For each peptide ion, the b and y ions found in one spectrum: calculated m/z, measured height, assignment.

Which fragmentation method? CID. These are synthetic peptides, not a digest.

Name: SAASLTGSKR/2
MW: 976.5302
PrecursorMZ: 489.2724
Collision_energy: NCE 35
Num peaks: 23
159.076 14 b2
175.119 18 y1
230.114 10 b3
274.661 8 y5++
303.214 6 y2
317.146 9 b4
331.203 9 y6++
374.719 34 y7++
390.246 10 y3
402.217 10 b9++
410.238 100 y8++
430.230 9 b5
445.756 17 y9++
447.267 52 y4
531.277 6 b6
548.315 84 y5
588.299 4 b7
661.399 33 y6
675.331 2 b8
748.431 33 y7
803.426 6 b9
819.468 23 y8
890.505 1 y9

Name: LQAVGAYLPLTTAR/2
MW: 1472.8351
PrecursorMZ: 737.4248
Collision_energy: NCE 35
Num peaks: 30
242.150 14 b2
246.156 1 y2
313.187 23 b3
347.204 3 y3
386.240 1 y7++
412.255 19 b4
448.251 4 y4
469.277 4 b5
503.290 1 y9++
531.801 1 y10++
540.314 15 b6
561.336 1 y5
581.335 1 y11++
616.854 3 y12++
658.388 94 y6
680.883 4 y13++
703.377 21 b7
771.472 54 y7
816.461 41 b8
913.514 1 b9
934.536 67 y8
1005.573 21 y9
1026.598 3 b10
1062.594 100 y10
1127.646 3 b11
1161.663 24 y11
1228.694 1 b12
1232.700 31 y12
1299.731 1 b13
1360.758 1 y13

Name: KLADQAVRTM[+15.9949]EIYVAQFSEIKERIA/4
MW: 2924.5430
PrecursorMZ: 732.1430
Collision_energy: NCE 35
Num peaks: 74
242.186 4 b2
243.825 1 y6+++
286.840 1 y7+++
294.843 4 b8+++
308.692 1 y5++
313.223 4 b3
314.177 4 b6++
315.850 2 y8+++
359.240 9 y3
365.235 7 y6++
377.538 3 b10+++
407.559 1 y10+++
420.552 4 b11+++
428.250 18 b4
431.238 2 y11+++
458.247 6 b12+++
464.261 5 y12+++
473.272 12 y8++
488.283 26 y4
492.285 5 b9++
512.601 7 b13+++
518.616 4 y13+++
545.624 15 b14+++
546.806 15 y9++
556.309 9 b5
556.310 9 y14+++
569.303 9 b15+++
599.324 12 y15+++
610.835 10 y10++
616.378 44 y5
627.346 15 b6
646.354 33 y11++
648.336 18 y16+++
682.019 54 y17+++
686.866 40 b12++
726.414 1 b7
734.053 1 y18+++
767.075 21 y19+++
768.398 24 b13++
777.420 21 y13++
813.430 14 b21+++
817.932 37 b14++
833.441 90 y21+++
833.962 90 y14++
853.451 27 b15++
858.504 20 y7
871.783 29 y22+++
882.516 14 b8
895.462 100 y23+++
898.483 13 y15++
908.478 25 b23+++
917.480 43 b16++
945.536 40 y8
972.001 28 y16++
983.563 7 b9
991.014 8 b17++
1022.525 10 y17++
1034.530 25 b18++
1092.605 18 y9
1100.575 4 y18++
1130.599 4 b10
1155.594 6 b20++
1185.628 5 y20++
1219.641 3 b21++
1220.663 9 y10
1249.657 1 y21++
1259.641 3 b11
1284.162 1 b22++
1291.700 4 y11
1372.725 1 b12
1390.769 2 y12
1553.832 1 y13
1634.857 1 b14
1833.953 1 b16

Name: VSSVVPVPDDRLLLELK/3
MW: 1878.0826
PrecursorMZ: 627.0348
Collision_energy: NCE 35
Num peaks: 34
187.108 2 b2
195.123 1 y3++
260.197 1 y2
274.140 1 b3
308.207 1 y5++
373.208 7 b4
389.239 1 y3
442.800 1 y7++
472.277 14 b5
502.324 1 y4
569.329 1 b6
576.306 1 b11++
606.353 3 y10++
615.408 29 y5
632.848 1 b12++
655.888 1 y11++
668.398 1 b7
689.390 1 b13++
704.414 100 y12++
728.492 1 y6
753.948 59 y13++
765.451 1 b8
803.482 13 y14++
810.454 1 b15++
846.998 84 y15++
866.996 1 b16++
880.477 1 b9
884.593 1 y7
890.514 16 y16++
995.504 1 b10
999.620 1 y8
1151.605 1 b11
1211.699 1 y10
1407.821 1 y12

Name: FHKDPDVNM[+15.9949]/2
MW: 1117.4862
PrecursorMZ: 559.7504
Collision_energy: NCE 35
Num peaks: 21
166.053 7 y1
280.096 20 y2
285.135 65 b2
313.158 1 b5++
370.672 1 b6++
379.165 6 y3
413.230 6 b3
417.687 1 y7++
420.206 3 b7++
477.227 22 b8++
486.216 40 y8++
494.192 2 y4
528.257 100 b4
591.244 24 y5
625.309 2 b5
706.271 12 y6
740.336 13 b6
834.366 75 y7
839.405 36 b7
953.448 21 b8
971.425 2 y8

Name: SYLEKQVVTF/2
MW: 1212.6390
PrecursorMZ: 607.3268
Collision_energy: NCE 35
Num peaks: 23
251.103 6 b2
267.134 54 y2
311.166 1 b5++
361.216 1 y6++
364.187 4 b3
366.202 10 y3
375.195 1 b6++
425.737 1 y7++
465.271 4 y4
474.263 6 b8++
482.279 12 y8++
493.229 8 b4
524.787 64 b9++
563.811 3 y9++
593.329 3 y5
621.324 2 b5
721.424 7 y6
749.383 5 b6
848.451 29 b7
850.467 10 y7
947.520 100 b8
963.551 12 y8
1048.567 14 b9

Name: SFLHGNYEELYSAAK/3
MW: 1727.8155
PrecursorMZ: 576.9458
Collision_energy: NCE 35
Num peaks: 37
218.150 4 y2
235.108 2 b2
243.129 1 b4++
270.145 1 y5++
271.640 1 b5++
289.187 5 y3
326.687 3 y6++
328.661 1 b6++
348.192 1 b3
376.219 26 y4
391.208 2 y7++
410.193 5 b7++
455.729 2 y8++
474.714 35 b8++
485.251 1 b4
537.261 4 y9++
539.235 100 b9++
539.282 100 y5
542.272 1 b5
595.777 32 b10++
622.793 1 y11++
652.366 29 y6
656.315 5 b6
677.309 15 b11++
691.323 2 y12++
747.865 24 y13++
756.344 9 b13++
781.409 42 y7
791.862 7 b14++
819.378 9 b7
821.399 1 y14++
910.452 5 y8
948.421 7 b8
1073.515 1 y9
1077.464 13 b9
1190.548 3 b10
1244.579 1 y11

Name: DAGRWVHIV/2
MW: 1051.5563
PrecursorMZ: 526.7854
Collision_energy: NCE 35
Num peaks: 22
187.071 2 b2
231.170 12 y2
234.152 1 y4++
244.093 1 b3
327.192 2 y5++
343.174 2 b6++
368.229 13 y3
400.194 13 b4
405.243 1 y6++
411.704 100 b7++
433.753 4 y7++
467.298 6 y4
468.246 96 b8++
469.272 70 y8++
586.273 1 b5
653.377 3 y5
685.342 13 b6
809.478 1 y6
822.401 34 b7
866.500 1 y7
935.485 4 b8
937.537 1 y8

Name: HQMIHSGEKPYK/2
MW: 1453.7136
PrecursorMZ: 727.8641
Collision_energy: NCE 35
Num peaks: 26
266.125 33 b2
310.176 5 y2
361.198 7 y6++
396.185 3 b7++
397.165 11 b3
407.229 58 y3
473.243 2 y8++
510.249 37 b4
524.753 6 b9++
535.324 43 y4
573.280 9 b10++
595.305 8 y10++
647.308 30 b5
654.811 52 b11++
659.335 58 y11++
721.388 16 y6
734.340 4 b6
791.362 9 b7
808.420 29 y7
920.404 57 b8
945.479 50 y8
1048.499 100 b9
1058.563 23 y9
1189.603 93 y10
1308.615 3 b11
1317.662 21 y11

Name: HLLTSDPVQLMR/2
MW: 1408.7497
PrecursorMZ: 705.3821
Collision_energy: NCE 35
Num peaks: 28
251.150 40 b2
306.159 2 y2
334.174 1 b6++
364.234 13 b3
372.215 1 y6++
419.243 5 y3
432.235 1 b8++
465.282 6 b4
473.245 1 y8++
496.264 1 b9++
547.302 4 y4
552.314 5 b5
552.806 5 b10++
580.311 4 y10++
618.326 6 b11++
646.370 5 y5
667.341 46 b6
743.423 75 y6
764.394 1 b7
858.450 14 y7
863.462 3 b8
945.482 23 y8
991.521 4 b9
1046.530 54 y9
1104.605 2 b10
1159.614 100 y10
1235.645 5 b11
1272.698 11 y11